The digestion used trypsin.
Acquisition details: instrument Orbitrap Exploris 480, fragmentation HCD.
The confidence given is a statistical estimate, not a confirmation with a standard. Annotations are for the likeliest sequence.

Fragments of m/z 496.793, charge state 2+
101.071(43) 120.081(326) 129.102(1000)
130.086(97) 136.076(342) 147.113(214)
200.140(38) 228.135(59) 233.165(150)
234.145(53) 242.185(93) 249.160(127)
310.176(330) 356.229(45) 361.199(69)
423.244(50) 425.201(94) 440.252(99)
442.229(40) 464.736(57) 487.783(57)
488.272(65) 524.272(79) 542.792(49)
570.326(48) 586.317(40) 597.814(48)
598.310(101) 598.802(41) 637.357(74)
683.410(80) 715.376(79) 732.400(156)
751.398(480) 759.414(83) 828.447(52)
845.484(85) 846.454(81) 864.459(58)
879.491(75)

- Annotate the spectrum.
  147.113 = y1 +K, 310.176 = y2 +Y, 425.201 = y3 +D, 524.272 = y4 +V, 637.357 = y5 +I, 751.398 = y6 +N, 879.491 = y7 +K, 440.252 = y7++, 242.185 = b2 +LK, 356.229 = b3 +N, 683.410 = b6 +IVD, 129.102 = y1-H2O, 130.086 = y1-NH3, 487.783 = parent-H2O++, 488.272 = parent-NH3++, 200.140 = int. NI-CO, 228.135 = int. NI, 442.229 = int. NIVD, 136.076 = immonium Y

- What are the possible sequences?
  LKNIVDYK 0.99

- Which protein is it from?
  Glutamine-dependent carbamyl phosphate synthetase (BT_3866, Q8A105, Bacteroides thetaiotaomicron), residues 455 to 462 (not unique: other genes encoding it, 4).

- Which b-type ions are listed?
  b2, b3 and b6.

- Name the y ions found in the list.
  y1, y2, y3, y4, y5, y6 and y7.

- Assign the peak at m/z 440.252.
  m/z 440.252 is assigned as y7++, that is, the last 7 residues (KNIVDYK), charge 2+.